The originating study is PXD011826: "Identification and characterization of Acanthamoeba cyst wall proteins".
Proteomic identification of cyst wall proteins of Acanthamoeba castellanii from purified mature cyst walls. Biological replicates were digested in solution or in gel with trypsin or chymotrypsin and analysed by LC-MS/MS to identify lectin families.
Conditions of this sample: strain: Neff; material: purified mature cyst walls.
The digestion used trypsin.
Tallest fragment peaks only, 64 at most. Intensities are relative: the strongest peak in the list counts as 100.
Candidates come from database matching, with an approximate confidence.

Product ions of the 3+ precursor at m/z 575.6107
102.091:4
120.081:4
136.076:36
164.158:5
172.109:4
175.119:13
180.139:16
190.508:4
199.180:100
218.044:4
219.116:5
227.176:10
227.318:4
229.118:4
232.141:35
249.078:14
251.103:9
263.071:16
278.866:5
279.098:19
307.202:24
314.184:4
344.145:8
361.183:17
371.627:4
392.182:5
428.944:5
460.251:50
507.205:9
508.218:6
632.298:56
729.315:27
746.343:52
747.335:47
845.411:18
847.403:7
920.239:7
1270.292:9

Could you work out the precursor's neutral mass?
The value is 1723.810 Da, the product of (m/z − 1.00728) and 3.

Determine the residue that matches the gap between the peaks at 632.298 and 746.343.
The residue matching the gap of 114.045 is asparagine (N), residue mass 114.043.

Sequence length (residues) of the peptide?
Length: 15 residues.

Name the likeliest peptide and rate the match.
LIYDLDM(ox)VNGDVEGR
Reliability: 99%
Other candidates: nothing close

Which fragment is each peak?
136.076 is imm. Y | 175.119 is y(1) | 199.180 is a(2) | 227.176 is b(2) | 229.118 is int(DL) | 232.141 is y(2) | 251.103 is int(YD-CO) | 263.071 is int(DM(ox)) | 279.098 is int(YD) | 344.145 is int(DLD) | 361.183 is y(3) | 392.182 is int(IYD) | 460.251 is y(4) | 507.205 is int(YDLD) | 632.298 is y(6) | 729.315 is y(7)-NH3 | 746.343 is y(7) | 845.411 is y(8)

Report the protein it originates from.
Choice-of-anchor A domain-containing protein (ACA1_164810, L8GRM4), residues 300 to 314.

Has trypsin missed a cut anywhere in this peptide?
None.